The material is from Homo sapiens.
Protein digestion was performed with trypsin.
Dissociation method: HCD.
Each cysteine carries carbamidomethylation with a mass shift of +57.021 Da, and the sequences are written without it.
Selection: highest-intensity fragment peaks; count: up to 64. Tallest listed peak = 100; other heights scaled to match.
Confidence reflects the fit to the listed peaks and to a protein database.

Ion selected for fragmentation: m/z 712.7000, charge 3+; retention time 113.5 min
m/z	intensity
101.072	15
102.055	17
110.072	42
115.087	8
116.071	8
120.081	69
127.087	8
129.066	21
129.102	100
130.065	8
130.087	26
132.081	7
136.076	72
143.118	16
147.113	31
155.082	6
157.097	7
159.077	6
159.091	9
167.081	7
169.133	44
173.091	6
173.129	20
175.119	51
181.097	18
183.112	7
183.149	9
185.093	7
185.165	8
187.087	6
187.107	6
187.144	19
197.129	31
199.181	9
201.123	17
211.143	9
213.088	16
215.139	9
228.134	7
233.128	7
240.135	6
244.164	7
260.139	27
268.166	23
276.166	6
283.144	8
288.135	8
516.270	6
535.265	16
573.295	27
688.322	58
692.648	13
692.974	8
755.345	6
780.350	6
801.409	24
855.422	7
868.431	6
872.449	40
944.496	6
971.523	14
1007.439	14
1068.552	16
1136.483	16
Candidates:
  AKNTFYETLPVAIN[+0.9840]GNGPTK (0.90)
Calculated monoisotopic mass: 2135.0899 Da | Explained intensity: 47% | Cleavages seen: 8 of 19 | From protein: Procollagen-lysine,2-oxoglutarate 5-dioxygenase 2 (PLOD2, O00469) | Precursor neutral mass: 2135.078 Da | Residues whose order the peaks leave open: A1-L9, N16-T19
Explained peaks:
* 102.06 = imm. E
* 116.07 = y2-NH3^2
* 120.08 = imm. F
* 129.10 = y1-H2O
* 130.09 = y1-NH3
* 136.08 = imm. Y
* 147.11 = y1
* 183.11 = b2-NH3
* 268.17 = internal PVA
* 516.27 = y5
* 573.30 = y6
* 688.32 = y7
* 801.41 = y8
* 855.42 = y9-NH3
* 872.45 = y9
* 971.52 = y10
* 1068.55 = b9